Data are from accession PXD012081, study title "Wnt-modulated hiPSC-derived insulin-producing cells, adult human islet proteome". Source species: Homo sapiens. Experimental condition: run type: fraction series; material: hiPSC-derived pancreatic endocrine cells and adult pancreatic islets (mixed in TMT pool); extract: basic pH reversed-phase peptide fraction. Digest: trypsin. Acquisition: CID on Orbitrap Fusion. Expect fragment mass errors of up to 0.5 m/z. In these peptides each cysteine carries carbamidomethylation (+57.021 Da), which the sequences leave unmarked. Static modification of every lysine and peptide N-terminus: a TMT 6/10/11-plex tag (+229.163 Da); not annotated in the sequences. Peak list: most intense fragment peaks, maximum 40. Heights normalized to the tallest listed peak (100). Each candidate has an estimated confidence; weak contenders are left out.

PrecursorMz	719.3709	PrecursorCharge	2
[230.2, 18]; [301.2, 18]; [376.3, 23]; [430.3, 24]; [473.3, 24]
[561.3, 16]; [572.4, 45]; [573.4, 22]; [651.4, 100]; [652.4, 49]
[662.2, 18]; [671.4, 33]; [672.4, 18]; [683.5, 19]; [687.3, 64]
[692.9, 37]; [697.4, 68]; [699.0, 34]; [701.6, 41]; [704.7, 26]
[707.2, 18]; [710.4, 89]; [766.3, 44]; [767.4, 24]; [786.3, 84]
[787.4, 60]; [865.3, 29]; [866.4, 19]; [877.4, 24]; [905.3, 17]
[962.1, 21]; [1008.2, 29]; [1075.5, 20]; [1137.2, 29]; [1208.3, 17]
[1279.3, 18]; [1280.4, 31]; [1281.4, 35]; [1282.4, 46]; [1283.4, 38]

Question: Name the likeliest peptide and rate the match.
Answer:
#1 AEMTWGGLSTR (confident)

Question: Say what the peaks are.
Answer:
301.2,b1
430.3,b2 or y8-H2O^2
561.3,b3
662.2,b4
710.4,parent-H2O^2
877.4,y8
905.3,b6
1008.2,y9
1075.5,b8
1137.2,y10

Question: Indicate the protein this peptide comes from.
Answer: DBH-like monooxygenase protein 1 (MOXD1, Q6UVY6), residues 451 to 461.

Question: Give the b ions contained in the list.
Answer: b1, b3, b4, b6 and b8.

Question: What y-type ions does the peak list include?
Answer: y8, y9 and y10.